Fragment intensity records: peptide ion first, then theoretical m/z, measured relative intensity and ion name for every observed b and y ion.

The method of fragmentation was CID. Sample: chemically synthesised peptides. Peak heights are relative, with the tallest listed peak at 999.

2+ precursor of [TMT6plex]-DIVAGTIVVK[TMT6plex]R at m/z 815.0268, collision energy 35
642.932 999 (y10^2+)
1072.704 589 (y8)
345.197 509 (b1)
1001.667 470 (y7)
458.281 430 (b2)
557.350 430 (b3)
1171.772 350 (y9)
628.387 310 (b4)
727.971 250 (b10^2+)
1284.856 230 (y10)
786.456 200 (b6)
730.514 180 (y4)
1454.935 170 (b10)
685.408 130 (b5)
843.598 130 (y5)
998.608 110 (b8)
899.540 100 (b7)
944.645 100 (y6)
631.445 80 (y3)
472.826 70 (y6^2+)
532.377 70 (y2)
1097.677 70 (b9)
586.390 50 (y9^2+)
536.856 40 (y8^2+)
501.337 20 (y7^2+)

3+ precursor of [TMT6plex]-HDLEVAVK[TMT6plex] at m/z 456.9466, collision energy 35
376.276 999 (y1)
412.229 899 (b5^2+)
475.344 859 (y2)
546.381 709 (y3)
497.282 549 (b7^2+)
362.695 380 (b4^2+)
323.228 180 (y4^2+)
367.229 180 (b1)
724.383 170 (b4)
444.292 110 (y6^2+)
482.256 100 (b2)
645.450 90 (y4)
387.750 80 (y5^2+)
298.174 70 (b3^2+)
595.340 70 (b3)
823.451 70 (b5)
273.694 60 (y3^2+)
238.176 40 (y2^2+)
894.488 40 (b6)
241.632 20 (b2^2+)
774.492 20 (y5)

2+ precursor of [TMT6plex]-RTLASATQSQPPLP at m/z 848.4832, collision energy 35
790.952 999 (b13^2+)
1273.706 909 (b10)
423.260 420 (y4)
637.357 400 (b10^2+)
685.883 310 (b11^2+)
734.409 160 (b12^2+)
1145.648 70 (b9)
1058.616 60 (b8)
671.440 50 (b4)
326.207 30 (y3)
573.327 30 (b9^2+)
829.509 30 (b6)
930.557 30 (b7)
600.403 20 (b3)
758.472 20 (b5)
529.811 10 (b8^2+)

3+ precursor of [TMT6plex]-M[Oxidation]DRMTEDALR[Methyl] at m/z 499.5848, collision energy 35
373.256 999 (y3)
562.749 849 (b7^2+)
654.810 619 (b9^2+)
488.283 400 (y4)
598.268 370 (b8^2+)
189.135 320 (y1)
503.261 260 (y8^2+)
617.325 200 (y5)
718.373 170 (y6)
849.413 120 (y7)
302.219 100 (y2)
324.670 100 (b3^2+)
492.233 90 (b2)
560.774 80 (y9^2+)
377.206 50 (b1)
505.236 50 (b6^2+)
390.191 40 (b4^2+)
440.715 40 (b5^2+)
425.210 30 (y7^2+)
359.690 20 (y6^2+)
648.334 10 (b3)

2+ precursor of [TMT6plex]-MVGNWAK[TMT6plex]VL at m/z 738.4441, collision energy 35
672.897 999 (b8^2+)
623.363 659 (b7^2+)
659.465 350 (y4)
1016.609 310 (y7)
361.211 250 (b1)
1115.677 230 (y8)
460.279 170 (b2)
631.344 150 (b4)
588.428 130 (y3)
817.423 120 (b5)
845.545 110 (y5)
888.460 110 (b6)
517.301 70 (b3)
959.588 60 (y6)
231.170 20 (y2)

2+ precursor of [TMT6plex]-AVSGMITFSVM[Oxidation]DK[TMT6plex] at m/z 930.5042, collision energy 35
376.276 999 (y1)
889.501 619 (b7)
788.454 476 (b6)
675.370 428 (b5)
1072.555 333 (y7)
1484.733 333 (b12)
400.276 285 (b2)
544.329 285 (b4)
638.338 238 (y3)
824.439 238 (y5)
1222.670 190 (b10)
301.207 143 (b1)
487.308 143 (b3)
971.507 143 (y6)
1036.570 143 (b8)
1123.602 143 (b9)
1185.639 143 (y8)
1460.733 143 (y11)
491.303 95 (y2)
737.406 95 (y4)
1373.701 95 (y10)
1559.801 48 (y12)

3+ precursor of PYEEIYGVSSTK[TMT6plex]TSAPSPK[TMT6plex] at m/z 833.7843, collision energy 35
657.413 999 (y4)
774.953 303 (y11^2+)
934.530 292 (y14^2+)
792.411 281 (b12^2+)
852.998 270 (y13^2+)
921.970 225 (b15^2+)
916.530 168 (y7)
687.922 157 (y9^2+)
728.450 157 (y5)
795.356 157 (b6)
815.482 157 (y6)
824.488 146 (y12^2+)
886.451 146 (b14^2+)
951.446 146 (b8)
637.398 112 (y8^2+)
473.328 101 (y2)
519.209 79 (b4)
632.293 79 (b5)
731.438 79 (y10^2+)
970.496 67 (b16^2+)
376.276 56 (y1)
842.935 56 (b13^2+)
1055.593 56 (y16^2+)
390.166 45 (b3)
560.361 45 (y3)
1014.012 45 (b17^2+)
1038.478 45 (b9)
329.210 34 (y4^2+)
991.072 34 (y15^2+)
1062.539 22 (b18^2+)
1120.115 22 (y17^2+)
1125.510 22 (b10)
852.377 11 (b7)
1226.558 11 (b11)